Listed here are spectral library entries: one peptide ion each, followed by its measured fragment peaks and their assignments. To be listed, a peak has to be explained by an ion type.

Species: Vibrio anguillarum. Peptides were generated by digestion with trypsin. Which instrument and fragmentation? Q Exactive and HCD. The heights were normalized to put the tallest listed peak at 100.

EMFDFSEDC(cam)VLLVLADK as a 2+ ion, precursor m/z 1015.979
147.113 31 y1
185.128 6 LA internal
185.165 8 VL-CO internal
213.160 15 VL internal
217.082 8 SE internal
217.097 21 FS-H2O internal
227.176 8 LL internal
233.096 88 a2
235.108 41 FS internal
243.080 19 b2-H2O
244.130 9 y2-H2O
245.114 5 y2-NH3
261.091 64 b2
262.140 46 y2
263.103 100 FD internal
300.155 9 LAD internal
326.244 13 VLL internal
332.107 7 SED internal
332.125 5 DFS-H2O internal
333.177 61 y3
350.135 6 DFS internal
373.191 9 C(cam)VL internal
375.134 12 DC(cam)V internal
390.149 26 b3-H2O
394.143 15 MFD internal
410.172 9 FDF internal
446.261 99 y4
479.180 5 DFSE internal
488.218 12 DC(cam)VL internal
505.176 33 b4-H2O
523.187 12 b4
545.330 40 y5
652.248 6 b5-H2O
658.414 28 y6
771.497 18 y7
870.566 6 y8
1030.600 9 y9
1145.627 13 y10
1274.668 9 y11
1361.699 21 y12
1508.768 6 y13
1509.768 7 y13+i
Certainty: near certain, 99%

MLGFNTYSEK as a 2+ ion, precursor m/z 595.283
84.045 3 imm(E-H2O)
84.081 7 imm(K-NH3)
86.097 36 imm(L/I)
87.056 3 imm(N)
102.055 2 imm(E)
104.053 47 imm(M)
120.081 18 imm(F)
129.102 9 y1-H2O
130.086 5 y1-NH3
136.076 10 imm(Y)
143.118 4 LG-CO internal
147.113 9 y1
171.113 3 LG internal
177.102 5 GF-CO internal
198.088 2 NT-H2O internal
205.097 2 GF internal
216.098 4 NT internal
217.137 100 a2
237.123 1 TY-CO internal
245.132 14 b2
251.103 1 YS internal
258.145 4 y2-H2O
265.118 2 TY internal
276.155 3 y2
302.153 7 b3
319.141 1 GFN internal
363.187 12 y3
420.188 2 GFNT internal
526.251 5 y4
627.300 3 y5
741.341 5 y6
888.410 2 y7
945.432 12 y8
1058.512 2 y9
Certainty: near certain, 99%

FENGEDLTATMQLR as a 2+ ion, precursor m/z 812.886
120.081 100 imm(F)
155.081 6 TA-H2O internal
172.072 11 NG internal
173.092 5 TA internal
175.119 29 y1
187.072 9 GE internal
197.129 6 LT-H2O internal
215.139 7 LT internal
226.083 8 EN-H2O internal
242.150 6 QL internal
244.093 24 EN internal
249.123 55 a2
277.118 44 b2
284.088 12 GED-H2O internal
288.203 10 y2
301.114 17 ENG internal
302.098 8 GED internal
391.161 7 b3
416.141 11 NGED internal
416.262 12 y3
448.184 5 b4
547.303 15 y4
648.351 26 y5
719.387 36 y6
820.435 54 y7
933.518 26 y8
1048.547 30 y9
1177.594 8 y10
1234.612 15 y11
1348.658 9 y12
Certainty: near certain, 99%